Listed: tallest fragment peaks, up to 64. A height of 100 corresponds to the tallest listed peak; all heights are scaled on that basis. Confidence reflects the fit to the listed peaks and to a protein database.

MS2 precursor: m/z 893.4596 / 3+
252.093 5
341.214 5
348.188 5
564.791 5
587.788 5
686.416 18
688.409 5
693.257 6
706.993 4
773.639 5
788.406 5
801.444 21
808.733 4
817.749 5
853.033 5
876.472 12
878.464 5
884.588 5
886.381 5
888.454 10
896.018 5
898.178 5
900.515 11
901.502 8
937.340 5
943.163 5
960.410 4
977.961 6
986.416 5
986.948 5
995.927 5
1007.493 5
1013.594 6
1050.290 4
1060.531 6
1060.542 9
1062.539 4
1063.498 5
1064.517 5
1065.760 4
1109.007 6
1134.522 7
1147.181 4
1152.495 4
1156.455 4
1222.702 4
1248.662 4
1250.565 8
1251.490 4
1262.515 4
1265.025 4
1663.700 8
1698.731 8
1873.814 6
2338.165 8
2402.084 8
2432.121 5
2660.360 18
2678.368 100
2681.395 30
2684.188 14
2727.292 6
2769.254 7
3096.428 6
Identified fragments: 341.214 y3 +PPK; 1060.542 y9; 876.472 b8; 1248.662 b11 +PFQ; 2338.165 b20; 2678.368 p
Possible identities:
- HPPGVQFIPFQQELPDQHLEPPK [possible, 60%]
- none of these [possible, 40%]
Precursor neutral mass: 2677.357 Da

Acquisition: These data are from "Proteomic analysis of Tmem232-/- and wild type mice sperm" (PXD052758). This one is from Mus musculus. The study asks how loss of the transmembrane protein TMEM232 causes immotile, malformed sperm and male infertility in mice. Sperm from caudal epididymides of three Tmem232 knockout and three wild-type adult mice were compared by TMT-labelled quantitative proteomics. Sample details: material: sperm from caudal epididymis; time: 8 weeks old; multiplexed genotypes: Tmem232 knockout and wild type. Enzymatic digestion was performed using trypsin. MS/MS acquired on timsTOF Pro. Multiply charged fragments may be listed at their singly charged m/z, since the data were charge-deconvoluted.